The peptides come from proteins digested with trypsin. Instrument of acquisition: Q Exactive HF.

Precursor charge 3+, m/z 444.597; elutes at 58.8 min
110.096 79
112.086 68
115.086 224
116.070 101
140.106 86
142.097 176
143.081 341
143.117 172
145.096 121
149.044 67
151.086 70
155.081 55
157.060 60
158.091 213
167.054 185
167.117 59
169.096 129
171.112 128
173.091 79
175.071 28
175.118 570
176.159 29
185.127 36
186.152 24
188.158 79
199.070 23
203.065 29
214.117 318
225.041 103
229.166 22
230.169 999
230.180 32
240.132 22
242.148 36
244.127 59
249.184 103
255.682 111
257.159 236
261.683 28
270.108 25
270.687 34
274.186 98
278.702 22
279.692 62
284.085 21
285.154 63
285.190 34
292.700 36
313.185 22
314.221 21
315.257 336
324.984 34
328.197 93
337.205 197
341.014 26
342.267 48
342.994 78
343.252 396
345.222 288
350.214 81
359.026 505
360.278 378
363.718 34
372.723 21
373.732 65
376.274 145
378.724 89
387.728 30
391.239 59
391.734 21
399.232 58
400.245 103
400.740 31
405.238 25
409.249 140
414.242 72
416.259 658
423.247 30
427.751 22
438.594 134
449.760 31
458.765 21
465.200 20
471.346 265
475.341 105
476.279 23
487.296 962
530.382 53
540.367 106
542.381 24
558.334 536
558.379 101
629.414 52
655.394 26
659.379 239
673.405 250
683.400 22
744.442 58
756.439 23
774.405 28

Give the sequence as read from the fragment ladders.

The precursor at m/z 444.597, charge 3+, has a neutral mass of 1330.769 Da.

y ladder (C-terminus first), start = water + proton (19.018):
y1 175.118: +156.100 = R
y2 274.186: +99.068 = V
y3 345.222: +71.036 = A
y4 416.259: +71.037 = A
y5 487.296: +71.037 = A
y6 558.334: +71.038 = A
y7 659.379: +101.045 = T
y8 774.405: +115.026 = D
From: last y ion; to: whole peptide (MH+); difference: 557.37 = an unread stretch

b-ion ladder, read starting at the N-terminus, from a single proton (1.007):
b2 471.346: +470.339 = a mass that would fit K(+229.16) + L/I
b3 558.379: +87.033 = S
b4 673.405: +115.026 = D

These singly charged ions give only part of the sequence: [470.339]SDTAAAAVR.

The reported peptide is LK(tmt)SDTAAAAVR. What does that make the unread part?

LK(tmt) accounts for the 470.339 gap (calc. 470.342).
Total: 1330.777 Da calculated, 1330.769 Da from the precursor.

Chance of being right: 0.99
Fragment assignments: 175.118 is y1 +R | 274.186 is y2 +V | 345.222 is y3 +A | 416.259 is y4 +A | 487.296 is y5 +A | 558.334 is y6 +A | 659.379 is y7 +T | 774.405 is y8 +D | 471.346 is b2 +LK(tmt) | 558.379 is b3 +S | 279.692 is b3++ | 673.405 is b4 +D | 337.205 is b4++ | 387.728 is b5++ +T | 423.247 is b6++ +A | 458.765 is b7++ +A | 158.091 is y1-NH3 | 257.159 is y2-NH3 | 328.197 is y3-NH3 | 399.232 is y4-NH3 | 540.367 is b3-H2O | 270.687 is b3-H2O++ | 655.394 is b4-H2O | 756.439 is b5-H2O | 378.724 is b5-H2O++ | 414.242 is b6-H2O++ | 449.760 is b7-H2O++ | 530.382 is a3 | 438.594 is precursor-H2O+++ | 115.086 is AA-CO internal | 143.081 is AA internal | 143.117 is AV-CO internal | 145.096 is TA-CO internal | 155.081 is TA-H2O internal | 171.112 is AV internal | 173.091 is TA internal | 175.071 is SD-CO internal | 203.065 is SD internal | 214.117 is AAA internal | 242.148 is AAV internal | 244.127 is TAA internal | 285.154 is AAAA internal | 313.185 is AAAV internal | 112.086 is R-NH3 immonium | 230.169 is cleaved tag